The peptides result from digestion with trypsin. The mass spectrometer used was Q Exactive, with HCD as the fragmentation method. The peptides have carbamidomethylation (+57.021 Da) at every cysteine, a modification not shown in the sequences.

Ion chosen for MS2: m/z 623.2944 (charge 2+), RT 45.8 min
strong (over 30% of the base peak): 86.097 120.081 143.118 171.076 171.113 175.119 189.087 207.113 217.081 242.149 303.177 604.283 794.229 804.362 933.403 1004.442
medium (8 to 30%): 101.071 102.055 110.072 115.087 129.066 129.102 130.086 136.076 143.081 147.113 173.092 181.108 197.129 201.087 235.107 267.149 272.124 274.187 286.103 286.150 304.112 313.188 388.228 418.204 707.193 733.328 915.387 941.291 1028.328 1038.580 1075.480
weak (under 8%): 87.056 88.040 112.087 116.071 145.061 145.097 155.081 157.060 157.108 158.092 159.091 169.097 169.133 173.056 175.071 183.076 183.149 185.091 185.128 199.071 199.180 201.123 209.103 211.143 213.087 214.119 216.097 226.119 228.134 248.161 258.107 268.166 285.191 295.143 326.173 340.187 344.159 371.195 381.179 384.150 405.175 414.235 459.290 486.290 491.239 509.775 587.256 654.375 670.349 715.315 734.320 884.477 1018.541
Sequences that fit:
- GLAAEAEWDQR [very high, 99%]
Chemical formula: C53H80N16O19
Monoisotopic mass: 1244.5786 Da
Share of listed intensity explained: 53%
Bonds covered: 9 of 10
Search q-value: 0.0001
Residues the ladder does not order: G1-L2
Marked peaks:
immonium L/I 86.097
immonium D 88.040
immonium Q 101.071
immonium E 102.055
immonium R-NH3 112.087
int. AA-CO 115.087
int. AA 143.081
a2+ 143.118
y1-H2O+ 157.108
y1-NH3+ 158.092
immonium W 159.091
b2+ 171.113
int. AE-CO 173.092
y1+ 175.119
int. AE-H2O 183.076
int. LA 185.128
int. AE 201.087
b3+ 242.149
int. AAE 272.124
a4+ 285.191
y2-NH3+ 286.150
y2+ 303.177
b4+ 313.188
y3+ 418.204
y4-NH3+ 587.256
y4+ 604.283
y5-H2O+ 715.315
y5+ 733.328
y6+ 804.362
y7-H2O+ 915.387
y7+ 933.403
y8+ 1004.442
y9+ 1075.480